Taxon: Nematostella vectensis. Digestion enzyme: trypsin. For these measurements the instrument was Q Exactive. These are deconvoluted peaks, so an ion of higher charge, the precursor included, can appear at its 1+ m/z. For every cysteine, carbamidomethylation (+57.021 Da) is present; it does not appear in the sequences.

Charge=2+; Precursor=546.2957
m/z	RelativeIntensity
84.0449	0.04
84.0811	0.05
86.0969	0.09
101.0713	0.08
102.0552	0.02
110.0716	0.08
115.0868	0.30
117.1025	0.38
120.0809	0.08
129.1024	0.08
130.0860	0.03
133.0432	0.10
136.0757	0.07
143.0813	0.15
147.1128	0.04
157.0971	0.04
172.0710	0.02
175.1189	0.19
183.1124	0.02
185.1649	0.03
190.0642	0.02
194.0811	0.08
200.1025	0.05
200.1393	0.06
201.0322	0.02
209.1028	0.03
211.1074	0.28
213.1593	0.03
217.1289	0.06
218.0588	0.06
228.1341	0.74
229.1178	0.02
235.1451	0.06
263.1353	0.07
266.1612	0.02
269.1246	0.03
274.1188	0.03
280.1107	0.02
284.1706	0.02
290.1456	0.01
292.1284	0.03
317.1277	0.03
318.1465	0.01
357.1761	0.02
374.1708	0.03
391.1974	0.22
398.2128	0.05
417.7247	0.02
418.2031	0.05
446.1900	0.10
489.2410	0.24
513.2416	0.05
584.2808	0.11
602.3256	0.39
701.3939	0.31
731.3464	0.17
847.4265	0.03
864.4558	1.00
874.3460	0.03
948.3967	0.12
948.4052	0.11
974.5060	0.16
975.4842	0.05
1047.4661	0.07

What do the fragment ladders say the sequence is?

The precursor at m/z 546.2957 with charge 2+ has a neutral mass of 1090.577 Da.

y series (read from the C-terminus; start 19.018, water plus a proton):
y1 175.1189: +156.1011 = R
y2 290.1456: +115.0267 = D
y3 418.2031: +128.0575 = Q
y4 489.2410: +71.0379 = A
y5 602.3256: +113.0846 = L/I
y6 701.3939: +99.0683 = V
y7 864.4558: +163.0619 = Y
MH+ exceeds the last y ion by 227.13, corresponding to a gap consistent with A + R, or L/I + N, or Q + V

b series, N-terminal end first, starting from the mass of a proton (1.007):
b2 228.1341: +227.1268 = a gap consistent with A + R, or L/I + N, or Q + V
b3 391.1974: +163.0633 = Y

Reading, N- to C-terminus: <gap 227.1268>YVLAQDR (unresolved stretches are given as masses). L stands for leucine or isoleucine, which have the same mass.

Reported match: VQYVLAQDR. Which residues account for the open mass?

227.1268 Da is VQ, whose residues add up to 227.127.
Whole peptide: calculated 1090.577 Da, measured 1090.577.

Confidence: 0.99
Assigned peaks:
ion	m/z
immonium Q-NH3	84.0449
immonium L/I	86.0969
immonium Q	101.0713
immonium Y	136.0757
y1	175.1189
int. VL-CO	185.1649
int. AQ	200.1025
a2	200.1393
b2-NH3	211.1074
int. VL	213.1593
b2	228.1341
y2	290.1456
int. QY	292.1284
b3-NH3	374.1708
b3	391.1974
y3	418.2031
y4	489.2410
y5	602.3256
y6	701.3939
y7-NH3	847.4265
y7	864.4558
y8-H2O	974.5060
y8-NH3	975.4842